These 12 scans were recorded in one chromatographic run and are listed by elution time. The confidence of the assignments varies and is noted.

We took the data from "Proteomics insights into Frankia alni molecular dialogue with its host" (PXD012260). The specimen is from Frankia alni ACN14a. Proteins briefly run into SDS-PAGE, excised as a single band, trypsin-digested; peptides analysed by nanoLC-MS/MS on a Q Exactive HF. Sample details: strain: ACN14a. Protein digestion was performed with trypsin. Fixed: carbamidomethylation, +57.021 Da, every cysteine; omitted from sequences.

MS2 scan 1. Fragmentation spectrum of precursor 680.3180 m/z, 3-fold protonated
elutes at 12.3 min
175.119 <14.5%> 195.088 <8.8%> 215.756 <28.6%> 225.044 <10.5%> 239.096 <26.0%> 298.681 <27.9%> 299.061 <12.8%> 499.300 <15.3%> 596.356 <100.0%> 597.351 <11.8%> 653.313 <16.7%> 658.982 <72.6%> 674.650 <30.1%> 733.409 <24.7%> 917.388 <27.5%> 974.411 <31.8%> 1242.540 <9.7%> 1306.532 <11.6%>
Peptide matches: {"TAGRDEASANM[+15.9949]ADHPPVQR": "60%"}
Identified fragments:
175.12	y1
499.30	y4
596.36	y5
298.68	y5++
733.41	y6
1306.53	b13
1242.54	b13-CH4SO
658.98	prec-CH4SO+++
674.65	prec-NH3+++

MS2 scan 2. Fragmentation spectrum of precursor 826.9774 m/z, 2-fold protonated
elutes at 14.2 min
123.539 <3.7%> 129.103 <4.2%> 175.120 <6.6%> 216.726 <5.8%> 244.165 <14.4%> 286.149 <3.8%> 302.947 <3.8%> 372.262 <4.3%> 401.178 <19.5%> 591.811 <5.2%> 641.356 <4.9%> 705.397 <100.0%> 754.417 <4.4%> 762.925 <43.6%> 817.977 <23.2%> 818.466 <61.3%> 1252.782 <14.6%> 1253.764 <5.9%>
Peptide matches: {"REDVERGQVIVKPK": "90%"}
Bond coverage: 5 of 13; Source protein: Elongation factor Tu (tuf, Q0RRS3); Residues: 287-300; Stretches of unproven order: R1-E2, V4-I10, P13-K14
Identified fragments:
244.17	y2
372.26	y3
1252.78	y11
286.15	b2
401.18	b3
591.81	b10++
641.36	b11++
705.40	b12++
129.10	y1-H2O
817.98	prec-H2O++
818.47	prec-NH3++

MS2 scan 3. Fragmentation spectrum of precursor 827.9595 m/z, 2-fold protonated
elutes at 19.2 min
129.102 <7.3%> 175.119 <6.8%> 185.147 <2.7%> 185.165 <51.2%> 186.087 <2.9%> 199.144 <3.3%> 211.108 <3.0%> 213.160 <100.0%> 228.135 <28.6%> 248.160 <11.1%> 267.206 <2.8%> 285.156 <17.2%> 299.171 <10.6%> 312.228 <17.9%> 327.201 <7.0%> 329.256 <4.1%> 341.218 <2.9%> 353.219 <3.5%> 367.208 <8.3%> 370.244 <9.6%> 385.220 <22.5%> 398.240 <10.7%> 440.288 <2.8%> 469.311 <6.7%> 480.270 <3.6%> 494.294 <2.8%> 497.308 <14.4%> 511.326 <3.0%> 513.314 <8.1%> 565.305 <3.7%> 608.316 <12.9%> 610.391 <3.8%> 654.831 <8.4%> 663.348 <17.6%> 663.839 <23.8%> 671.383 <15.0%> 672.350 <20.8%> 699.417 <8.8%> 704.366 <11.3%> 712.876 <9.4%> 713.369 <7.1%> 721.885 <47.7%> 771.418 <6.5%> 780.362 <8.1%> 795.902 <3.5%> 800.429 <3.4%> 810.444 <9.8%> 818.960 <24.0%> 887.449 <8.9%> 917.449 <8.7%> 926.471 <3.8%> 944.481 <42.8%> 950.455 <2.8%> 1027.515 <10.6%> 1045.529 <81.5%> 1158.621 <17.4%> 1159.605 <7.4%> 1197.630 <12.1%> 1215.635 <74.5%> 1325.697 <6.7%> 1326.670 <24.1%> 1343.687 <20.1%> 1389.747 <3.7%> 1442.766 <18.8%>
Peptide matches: {"IVVQGITGSEGTKHTK": "99%"}
Bond coverage: 12 of 15; Source protein: Succinate--CoA ligase [ADP-forming] subunit alpha (sucD, Q0RRJ9); Residues: 11-26; Stretches of unproven order: G8-S9, G11-T12, T15-K16
Identified fragments:
248.16	y2
385.22	y3
513.31	y4
671.38	y6
800.43	y7
944.48	y9
1045.53	y10
1158.62	y11
1215.64	y12
608.32	y12++
1343.69	y13
672.35	y13++
1442.77	y14
721.89	y14++
771.42	y15++
213.16	b2
312.23	b3
440.29	b4
497.31	b5
610.39	b6
129.10	y1-H2O
367.21	y3-H2O
926.47	y9-H2O
1027.52	y10-H2O
1197.63	y12-H2O
1326.67	y13-NH3
663.35	y13-H2O++
663.84	y13-NH3++
712.88	y14-H2O++
713.37	y14-NH3++
1389.75	b14-H2O
185.17	a2
469.31	a5
818.96	prec-H2O++
186.09	internal QG
199.14	internal VV
228.14	internal VQ
285.16	internal VQG
299.17	internal QGI
327.20	internal VVQ
398.24	internal VQGI

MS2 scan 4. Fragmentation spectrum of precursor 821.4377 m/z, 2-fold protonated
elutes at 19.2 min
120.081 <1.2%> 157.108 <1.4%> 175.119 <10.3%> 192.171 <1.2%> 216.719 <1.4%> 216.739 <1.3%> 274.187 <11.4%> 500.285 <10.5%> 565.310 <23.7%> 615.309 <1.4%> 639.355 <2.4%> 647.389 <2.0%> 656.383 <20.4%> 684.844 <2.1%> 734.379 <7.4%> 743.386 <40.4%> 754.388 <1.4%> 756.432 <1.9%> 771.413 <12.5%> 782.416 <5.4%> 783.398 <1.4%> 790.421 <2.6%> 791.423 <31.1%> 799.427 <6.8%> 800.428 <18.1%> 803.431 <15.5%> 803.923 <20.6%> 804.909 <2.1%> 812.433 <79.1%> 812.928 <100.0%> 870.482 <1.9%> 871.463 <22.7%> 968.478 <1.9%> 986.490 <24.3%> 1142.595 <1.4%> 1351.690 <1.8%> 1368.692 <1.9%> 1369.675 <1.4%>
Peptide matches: {"INATTVRDDRPEVR": "90%"}
Bond coverage: 6 of 13; Source protein: Large ribosomal subunit protein uL30 (rpmD, Q0RRQ3); Residues: 31-44; Stretches of unproven order: I1-R7, P11-E12
Identified fragments:
175.12	y1
274.19	y2
500.29	y4
656.38	y5
771.41	y6
756.43	b7
871.46	b8
986.49	b9
1142.60	b10
1368.69	b12
684.84	b12++
734.38	b13++
157.11	y1-H2O
639.36	y5-NH3
754.39	y6-NH3
968.48	b9-H2O
812.43	prec-H2O++
812.93	prec-NH3++

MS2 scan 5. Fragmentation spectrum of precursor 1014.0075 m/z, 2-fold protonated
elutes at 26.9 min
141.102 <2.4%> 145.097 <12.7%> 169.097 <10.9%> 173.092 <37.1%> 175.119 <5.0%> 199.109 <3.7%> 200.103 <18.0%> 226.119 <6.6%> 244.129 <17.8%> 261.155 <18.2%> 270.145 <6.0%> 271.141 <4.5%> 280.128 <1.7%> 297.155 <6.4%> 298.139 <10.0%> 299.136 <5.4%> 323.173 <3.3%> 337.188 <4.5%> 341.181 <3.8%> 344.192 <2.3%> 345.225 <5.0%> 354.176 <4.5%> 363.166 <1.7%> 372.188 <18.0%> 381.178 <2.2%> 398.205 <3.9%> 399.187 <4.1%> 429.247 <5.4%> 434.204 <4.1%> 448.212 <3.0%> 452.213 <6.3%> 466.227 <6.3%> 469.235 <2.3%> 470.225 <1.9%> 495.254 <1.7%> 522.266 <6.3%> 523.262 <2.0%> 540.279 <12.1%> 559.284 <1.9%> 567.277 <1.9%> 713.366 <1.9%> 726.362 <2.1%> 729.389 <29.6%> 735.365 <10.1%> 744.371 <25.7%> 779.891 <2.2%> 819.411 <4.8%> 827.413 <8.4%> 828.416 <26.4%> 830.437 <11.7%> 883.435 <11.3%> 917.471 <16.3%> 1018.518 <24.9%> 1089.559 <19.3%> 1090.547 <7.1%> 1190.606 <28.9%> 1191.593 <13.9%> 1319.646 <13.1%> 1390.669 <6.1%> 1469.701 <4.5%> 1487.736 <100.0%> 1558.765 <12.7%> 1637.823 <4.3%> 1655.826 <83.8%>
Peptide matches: {"TAAQPAPAETATSTPSAEAVR": "99%"}
Bond coverage: 14 of 20; Source protein: Tryptophan synthase beta chain (trpB, Q0RFY0); Residues: 5-25; Stretches of unproven order: T1-A2, P7-A8, P15-E18, A19-V20
Identified fragments:
175.12	y1
345.23	y3
729.39	y7
830.44	y8
917.47	y9
1018.52	y10
1089.56	y11
1190.61	y12
1319.65	y13
1487.74	y15
744.37	y15++
1558.77	y16
779.89	y16++
1655.83	y17
828.42	y17++
173.09	b2
244.13	b3
372.19	b4
540.28	b6
735.37	y15-H2O++
1637.82	y17-H2O
883.44	y18-H2O++
226.12	b3-H2O
354.18	b4-H2O
452.21	b5-NH3
522.27	b6-H2O
145.10	a2
344.19	a4
141.10	internal PA-CO
169.10	internal PA
199.11	internal TP
200.10	internal AQ
271.14	internal AAQ
280.13	internal PAE-H2O
297.16	internal AQP
298.14	internal PAE
337.19	internal PAPA
399.19	internal PAET
466.23	internal PAPAE
470.23	internal PAETA
567.28	internal PAPAET

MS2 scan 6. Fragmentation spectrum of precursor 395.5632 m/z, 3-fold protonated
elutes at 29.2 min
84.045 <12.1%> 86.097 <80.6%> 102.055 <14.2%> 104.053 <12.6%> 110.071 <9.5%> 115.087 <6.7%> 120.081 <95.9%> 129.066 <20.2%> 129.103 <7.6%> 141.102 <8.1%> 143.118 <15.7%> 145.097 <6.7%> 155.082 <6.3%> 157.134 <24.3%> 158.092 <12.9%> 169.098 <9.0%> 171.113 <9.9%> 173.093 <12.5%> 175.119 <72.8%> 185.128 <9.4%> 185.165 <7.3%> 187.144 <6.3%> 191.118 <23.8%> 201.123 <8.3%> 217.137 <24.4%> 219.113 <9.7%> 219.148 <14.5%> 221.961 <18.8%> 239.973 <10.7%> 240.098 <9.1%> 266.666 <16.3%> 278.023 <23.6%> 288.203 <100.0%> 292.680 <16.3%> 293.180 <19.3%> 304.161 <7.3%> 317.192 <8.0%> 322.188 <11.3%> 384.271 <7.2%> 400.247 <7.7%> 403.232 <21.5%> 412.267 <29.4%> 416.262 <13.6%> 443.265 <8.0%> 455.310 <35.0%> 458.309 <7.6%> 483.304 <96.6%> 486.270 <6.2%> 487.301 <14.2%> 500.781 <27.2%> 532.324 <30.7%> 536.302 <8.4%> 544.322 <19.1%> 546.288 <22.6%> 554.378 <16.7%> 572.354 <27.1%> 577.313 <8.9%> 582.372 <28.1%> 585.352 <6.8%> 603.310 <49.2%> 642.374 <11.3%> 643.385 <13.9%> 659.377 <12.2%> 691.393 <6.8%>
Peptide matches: {"RALAAVAEDIR": "99%"}
Bond coverage: 6 of 10; Source protein: Transferase (Partial match) (FRAAL2254, Q0RNI5); Residues: 243-253; Stretches of unproven order: R1-A4, A7-E8
Identified fragments:
175.12	y1
288.20	y2
403.23	y3
603.31	y5
412.27	b4
483.30	b5
582.37	b6
158.09	y1-NH3
384.27	a4
455.31	a5
554.38	a6
84.05	immonium E-H2O
86.10	immonium L/I
102.06	immonium E

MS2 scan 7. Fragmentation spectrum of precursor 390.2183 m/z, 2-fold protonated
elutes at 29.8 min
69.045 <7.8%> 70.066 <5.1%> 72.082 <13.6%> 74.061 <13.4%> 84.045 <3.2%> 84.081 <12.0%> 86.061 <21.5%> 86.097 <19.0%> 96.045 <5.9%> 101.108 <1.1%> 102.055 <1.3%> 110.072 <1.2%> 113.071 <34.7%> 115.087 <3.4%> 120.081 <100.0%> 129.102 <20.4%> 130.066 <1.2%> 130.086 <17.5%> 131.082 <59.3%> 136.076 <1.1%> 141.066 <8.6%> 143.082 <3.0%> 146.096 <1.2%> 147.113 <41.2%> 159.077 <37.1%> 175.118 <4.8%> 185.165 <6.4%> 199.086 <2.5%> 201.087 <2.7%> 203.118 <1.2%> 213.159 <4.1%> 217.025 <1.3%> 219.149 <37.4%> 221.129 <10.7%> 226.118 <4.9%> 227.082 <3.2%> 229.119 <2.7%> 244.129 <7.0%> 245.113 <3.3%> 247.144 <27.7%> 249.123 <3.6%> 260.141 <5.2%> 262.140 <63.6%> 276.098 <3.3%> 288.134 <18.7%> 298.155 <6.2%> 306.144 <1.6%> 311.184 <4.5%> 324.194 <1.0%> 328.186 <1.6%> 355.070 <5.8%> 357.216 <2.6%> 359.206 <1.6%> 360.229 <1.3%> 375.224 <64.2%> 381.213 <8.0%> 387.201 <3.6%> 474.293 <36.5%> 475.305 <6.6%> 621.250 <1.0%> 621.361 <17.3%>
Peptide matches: {"GTFVIDK": "99%"}
Bond coverage: 5 of 6; Source protein: Alkyl hydroperoxide reductase E (bcp, Q0RFQ6); Residues: 118-124; Stretches of unproven order: G1-T2
Identified fragments:
147.11	y1
262.14	y2
375.22	y3
474.29	y4
621.36	y5
311.18	y5++
159.08	b2
306.14	b3
129.10	y1-H2O
130.09	y1-NH3
244.13	y2-H2O
245.11	y2-NH3
357.22	y3-H2O
141.07	b2-H2O
288.13	b3-H2O
387.20	b4-H2O
131.08	a2
381.21	prec-H2O++
185.17	internal VI-CO
213.16	internal VI
219.15	internal FV-CO
221.13	internal TF-CO
229.12	internal ID
247.14	internal FV
249.12	internal TF
328.19	internal VID
360.23	internal FVI
72.08	immonium V
74.06	immonium T
84.08	immonium K-NH3
86.10	immonium L/I
101.11	immonium K
120.08	immonium F

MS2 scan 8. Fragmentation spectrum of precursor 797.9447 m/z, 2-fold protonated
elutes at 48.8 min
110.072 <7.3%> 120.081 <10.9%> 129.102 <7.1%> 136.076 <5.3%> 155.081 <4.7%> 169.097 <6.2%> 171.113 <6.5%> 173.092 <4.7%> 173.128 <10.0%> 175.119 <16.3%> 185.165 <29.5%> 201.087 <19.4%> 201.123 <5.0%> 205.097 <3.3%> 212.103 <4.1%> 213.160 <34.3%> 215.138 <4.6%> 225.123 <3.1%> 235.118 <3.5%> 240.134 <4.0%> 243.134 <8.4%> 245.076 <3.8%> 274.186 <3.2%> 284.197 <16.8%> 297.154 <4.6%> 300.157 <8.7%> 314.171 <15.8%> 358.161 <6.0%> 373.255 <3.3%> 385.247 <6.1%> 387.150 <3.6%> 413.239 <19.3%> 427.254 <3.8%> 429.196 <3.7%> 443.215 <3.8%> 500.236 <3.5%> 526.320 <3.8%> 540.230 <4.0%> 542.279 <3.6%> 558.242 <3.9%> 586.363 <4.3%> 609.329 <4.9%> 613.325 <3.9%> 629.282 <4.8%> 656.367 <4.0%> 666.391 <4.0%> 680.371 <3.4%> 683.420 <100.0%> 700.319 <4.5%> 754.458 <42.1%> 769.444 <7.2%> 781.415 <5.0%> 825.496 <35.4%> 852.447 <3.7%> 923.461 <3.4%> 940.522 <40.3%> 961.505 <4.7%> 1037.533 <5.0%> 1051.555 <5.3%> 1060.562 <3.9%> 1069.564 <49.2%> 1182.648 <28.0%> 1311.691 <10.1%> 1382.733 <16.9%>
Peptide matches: {"LVAELEDAAPGGVVVR": "99%"}
Bond coverage: 12 of 15; Source protein: CRISPR-associated protein (FRAAL0453, Q0RTH0); Residues: 206-221; Stretches of unproven order: L1-V2, G11-V13
Identified fragments:
175.12	y1
274.19	y2
373.26	y3
586.36	y6
683.42	y7
754.46	y8
825.50	y9
940.52	y10
1069.56	y11
1182.65	y12
1311.69	y13
1382.73	y14
213.16	b2
284.20	b3
413.24	b4
526.32	b5
666.39	y7-NH3
1051.56	y11-H2O
185.17	a2
385.25	a4
155.08	internal PG
169.10	internal AP
171.11	internal VA
173.09	internal AE-CO
201.09	internal AE
212.10	internal PGG
215.14	internal EL-CO
225.12	internal EL-H2O
240.13	internal AAP
243.13	internal EL
245.08	internal ED
297.15	internal AAPG
300.16	internal VAE
314.17	internal AEL
358.16	internal LED
387.15	internal EDAA
429.20	internal LEDA
443.22	internal AELE

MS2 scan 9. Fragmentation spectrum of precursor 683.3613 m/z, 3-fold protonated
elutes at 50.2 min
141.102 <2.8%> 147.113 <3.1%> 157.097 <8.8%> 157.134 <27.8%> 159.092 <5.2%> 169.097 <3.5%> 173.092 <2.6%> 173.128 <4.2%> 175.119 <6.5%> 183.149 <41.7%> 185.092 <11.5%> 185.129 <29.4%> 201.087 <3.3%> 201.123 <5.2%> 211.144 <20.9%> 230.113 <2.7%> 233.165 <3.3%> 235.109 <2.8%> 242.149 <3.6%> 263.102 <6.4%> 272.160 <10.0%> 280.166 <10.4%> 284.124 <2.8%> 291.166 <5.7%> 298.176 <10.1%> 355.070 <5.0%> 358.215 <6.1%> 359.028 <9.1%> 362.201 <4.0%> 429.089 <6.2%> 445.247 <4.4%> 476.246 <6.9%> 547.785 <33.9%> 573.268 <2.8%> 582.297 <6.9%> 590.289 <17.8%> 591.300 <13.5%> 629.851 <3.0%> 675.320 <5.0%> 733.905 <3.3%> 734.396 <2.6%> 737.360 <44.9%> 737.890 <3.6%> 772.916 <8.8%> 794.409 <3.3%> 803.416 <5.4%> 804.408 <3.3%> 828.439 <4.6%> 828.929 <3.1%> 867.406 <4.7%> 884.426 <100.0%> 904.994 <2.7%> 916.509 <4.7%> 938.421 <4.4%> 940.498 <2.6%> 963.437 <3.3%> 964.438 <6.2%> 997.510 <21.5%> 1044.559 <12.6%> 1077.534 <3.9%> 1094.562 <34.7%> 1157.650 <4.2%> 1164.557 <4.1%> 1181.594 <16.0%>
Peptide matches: {"FDLQAGGTTIGAIKAENWR": "90%"}
Bond coverage: 9 of 18; Source protein: DUF2510 domain-containing protein (FRAAL4219, Q0RI11); Residues: 217-235; Stretches of unproven order: F1-D2, L3-Q4, A5-T8, G11-A12, A15-W18
Identified fragments:
175.12	y1
675.32	y5
803.42	y6
916.51	y7
1044.56	y9
1157.65	y10
629.85	y11++
772.92	y15++
263.10	b2
828.44	y16-NH3++
235.11	a2
159.09	immonium W
Likely also present: ALSPIFFNNAGSK/2 at m/z 683.36, with y1 147.11, b2 185.13, b3 272.16, y3 291.17, y4 362.20, y5 476.25, y6 590.29, y7 737.36, y8 884.43, y9 997.51, y10 1094.56, y11 1181.59

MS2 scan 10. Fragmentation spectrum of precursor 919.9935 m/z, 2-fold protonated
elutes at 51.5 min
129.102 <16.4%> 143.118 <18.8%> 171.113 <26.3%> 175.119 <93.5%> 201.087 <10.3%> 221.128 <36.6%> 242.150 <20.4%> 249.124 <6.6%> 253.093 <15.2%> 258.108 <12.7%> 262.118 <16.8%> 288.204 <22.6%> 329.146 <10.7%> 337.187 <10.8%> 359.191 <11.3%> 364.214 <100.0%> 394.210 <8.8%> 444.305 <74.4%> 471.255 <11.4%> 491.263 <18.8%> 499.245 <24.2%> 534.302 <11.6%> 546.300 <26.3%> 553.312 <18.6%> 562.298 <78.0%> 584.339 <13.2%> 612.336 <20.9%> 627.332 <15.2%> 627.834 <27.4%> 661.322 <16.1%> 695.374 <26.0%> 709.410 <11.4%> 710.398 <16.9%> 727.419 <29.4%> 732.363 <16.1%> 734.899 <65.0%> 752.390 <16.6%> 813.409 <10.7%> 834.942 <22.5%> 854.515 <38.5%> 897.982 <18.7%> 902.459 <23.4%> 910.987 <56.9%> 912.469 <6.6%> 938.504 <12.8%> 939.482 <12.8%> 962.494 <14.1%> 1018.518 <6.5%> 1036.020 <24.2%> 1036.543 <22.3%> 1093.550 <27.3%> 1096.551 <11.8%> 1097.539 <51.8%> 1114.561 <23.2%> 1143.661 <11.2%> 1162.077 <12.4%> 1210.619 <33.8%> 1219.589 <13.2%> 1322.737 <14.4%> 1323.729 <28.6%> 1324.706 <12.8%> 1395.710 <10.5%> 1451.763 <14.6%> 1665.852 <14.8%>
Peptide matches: {"AVAEGALLGTYSFDRLR": "99%"}
Bond coverage: 9 of 16; Source protein: Probable cytosol aminopeptidase (pepA, Q0RFF5); Residues: 120-136; Stretches of unproven order: A1-V2, G5-A6, G9-D14
Identified fragments:
175.12	y1
288.20	y2
444.31	y3
1114.56	y9
734.90	y13++
834.94	y15++
171.11	b2
242.15	b3
499.25	b6
612.34	b7
1096.55	y9-H2O
1097.54	y9-NH3
1210.62	y10-NH3
1451.76	y13-NH3
143.12	a2
471.26	a6
584.34	a7
910.99	prec-H2O++
201.09	internal AE
258.11	internal AEG
329.15	internal AEGA

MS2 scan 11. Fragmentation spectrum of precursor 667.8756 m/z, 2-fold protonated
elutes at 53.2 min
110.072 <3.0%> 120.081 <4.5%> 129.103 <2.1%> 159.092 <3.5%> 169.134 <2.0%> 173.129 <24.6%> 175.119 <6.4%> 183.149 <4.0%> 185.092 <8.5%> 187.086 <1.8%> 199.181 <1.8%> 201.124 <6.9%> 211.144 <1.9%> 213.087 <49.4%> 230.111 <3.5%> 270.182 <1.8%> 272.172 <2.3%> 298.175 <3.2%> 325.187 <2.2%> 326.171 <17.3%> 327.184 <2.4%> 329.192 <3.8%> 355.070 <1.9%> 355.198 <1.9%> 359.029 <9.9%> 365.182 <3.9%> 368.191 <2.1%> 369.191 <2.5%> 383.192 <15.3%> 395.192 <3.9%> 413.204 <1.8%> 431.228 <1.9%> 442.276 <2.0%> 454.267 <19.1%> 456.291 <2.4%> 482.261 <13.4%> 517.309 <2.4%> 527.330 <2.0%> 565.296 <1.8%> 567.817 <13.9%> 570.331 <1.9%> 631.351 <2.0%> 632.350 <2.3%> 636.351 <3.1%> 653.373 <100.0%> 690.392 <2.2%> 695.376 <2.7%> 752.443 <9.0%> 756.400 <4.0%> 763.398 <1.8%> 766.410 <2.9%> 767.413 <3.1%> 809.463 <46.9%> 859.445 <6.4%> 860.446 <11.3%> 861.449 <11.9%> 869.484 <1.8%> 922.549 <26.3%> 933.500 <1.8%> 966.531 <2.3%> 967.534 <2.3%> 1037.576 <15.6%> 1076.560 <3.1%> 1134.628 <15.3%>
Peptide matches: {"SLPDLGVPNLGPR": "99%"}
Bond coverage: 10 of 12; Source protein: FMN-dependent alpha-hydroxy acid dehydrogenase (FRAAL3579, Q0RJT8); Residues: 205-217; Stretches of unproven order: S1-L2, P8-N9
Identified fragments:
175.12	y1
272.17	y2
329.19	y3
442.28	y4
653.37	y6
752.44	y7
809.46	y8
922.55	y9
1037.58	y10
1134.63	y11
567.82	y11++
201.12	b2
298.18	b3
413.20	b4
636.35	y6-NH3
395.19	b4-H2O
565.30	b6-H2O
173.13	a2
270.18	a3
183.15	internal LP-CO
185.09	internal PD-CO
211.14	internal LP
213.09	internal PD
326.17	internal LPD
368.19	internal GVPN
383.19	internal PDLG
482.26	internal PDLGV
Likely also present: VPAGVGDVAASTLPMNGLTAR/3 at m/z 666.35, with b4 325.19, y5 517.31, y6 631.35, b8 695.38, b9 766.41, y8 859.45

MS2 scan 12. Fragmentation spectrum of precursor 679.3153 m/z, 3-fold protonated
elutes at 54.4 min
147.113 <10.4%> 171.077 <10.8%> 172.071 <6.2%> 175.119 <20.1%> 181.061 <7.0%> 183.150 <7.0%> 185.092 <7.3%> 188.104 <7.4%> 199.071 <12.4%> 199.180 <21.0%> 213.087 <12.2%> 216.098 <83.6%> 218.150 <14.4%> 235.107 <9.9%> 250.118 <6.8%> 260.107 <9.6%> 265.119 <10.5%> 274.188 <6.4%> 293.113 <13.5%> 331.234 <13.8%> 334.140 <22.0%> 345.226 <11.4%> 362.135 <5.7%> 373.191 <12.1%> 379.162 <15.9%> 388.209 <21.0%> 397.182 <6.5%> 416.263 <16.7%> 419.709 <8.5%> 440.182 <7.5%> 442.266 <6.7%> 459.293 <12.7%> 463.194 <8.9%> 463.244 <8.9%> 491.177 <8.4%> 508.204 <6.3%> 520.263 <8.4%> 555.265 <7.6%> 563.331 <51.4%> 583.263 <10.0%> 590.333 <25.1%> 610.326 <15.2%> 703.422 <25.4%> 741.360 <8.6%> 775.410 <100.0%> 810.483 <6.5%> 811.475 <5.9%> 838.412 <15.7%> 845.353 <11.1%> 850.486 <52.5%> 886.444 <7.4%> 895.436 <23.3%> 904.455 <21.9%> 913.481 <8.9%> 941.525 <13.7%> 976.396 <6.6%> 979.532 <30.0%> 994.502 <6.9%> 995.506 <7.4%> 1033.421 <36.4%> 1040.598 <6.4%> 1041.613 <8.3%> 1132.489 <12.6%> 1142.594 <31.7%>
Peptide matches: {"GTTHWFDMGVEPDFAAVR": "99%"}
Bond coverage: 12 of 17; Source protein: Acireductone dioxygenase (mtnD, Q0RQV5); Residues: 143-160; Stretches of unproven order: G1-H4, F6-D7, P12-D13
Identified fragments:
175.12	y1
274.19	y2
345.23	y3
416.26	y4
563.33	y5
775.41	y7
388.21	y7++
904.46	y8
397.18	b4
583.26	b5
845.35	b7
976.40	b8
1033.42	b9
1132.49	b10
886.44	y8-H2O
508.20	b9-H2O++
555.27	a5
334.14	internal DFA
Likely also present: LIDDSKVVAVVGPMFSGATK/3 at m/z 678.70, with y1 147.11, y7 741.36, y8 838.41, y9 895.44, b9 941.53, y10 994.50, b10 1040.60